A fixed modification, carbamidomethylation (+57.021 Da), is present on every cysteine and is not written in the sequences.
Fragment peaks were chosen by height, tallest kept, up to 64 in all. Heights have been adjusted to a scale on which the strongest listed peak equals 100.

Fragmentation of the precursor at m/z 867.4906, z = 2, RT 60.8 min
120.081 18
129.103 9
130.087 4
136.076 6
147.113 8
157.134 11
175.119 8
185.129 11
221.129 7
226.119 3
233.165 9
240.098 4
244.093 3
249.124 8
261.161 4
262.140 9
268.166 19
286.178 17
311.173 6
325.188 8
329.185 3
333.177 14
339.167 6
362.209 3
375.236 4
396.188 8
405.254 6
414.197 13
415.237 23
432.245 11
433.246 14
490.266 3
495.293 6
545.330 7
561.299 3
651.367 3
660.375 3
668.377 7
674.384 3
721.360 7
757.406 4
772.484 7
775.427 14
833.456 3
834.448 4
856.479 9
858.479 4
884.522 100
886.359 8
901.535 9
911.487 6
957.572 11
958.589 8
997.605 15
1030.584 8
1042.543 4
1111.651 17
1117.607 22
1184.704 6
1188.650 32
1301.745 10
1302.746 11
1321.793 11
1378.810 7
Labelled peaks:
147.11	y1 +K
262.14	y2 +D
333.18	y3 +A
432.25	y4 +V
545.33	y5 +L
772.48	y7 +KV
901.54	y8 +E
1030.58	y9 +E
1117.61	y10 +S
1188.65	y11 +A
1301.75	y12 +I
651.37	y12^2
775.43	y14^2 +TF
185.13	b2 +AL
286.18	b3 +T
433.25	b4 +F
1302.75	b12
129.10	y1-18
130.09	y1-17
884.52	y8-17
268.17	b3-18
415.24	b4-18
157.13	a2
405.25	a4
858.48	p-18^2
221.13	TF-28 internal
233.17	FI-28 internal
249.12	TF internal
261.16	FI internal
362.21	LTF internal
120.08	imm(F)
Possible sequences:
- ALTFIASEEKVLVADK (prob. 99%)
Mods: none; Monoisotopic mass: 1732.9611 Da; Intensity explained: 67%; Bonds covered: 13 of 15; Protein match: tRNA (guanine-N(7)-)-methyltransferase non-catalytic subunit WDR4 (WDR4, P57081); Species: Homo sapiens; Measured neutral mass: 1732.967 Da

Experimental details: This one is from Homo sapiens. Acquired with HCD fragmentation.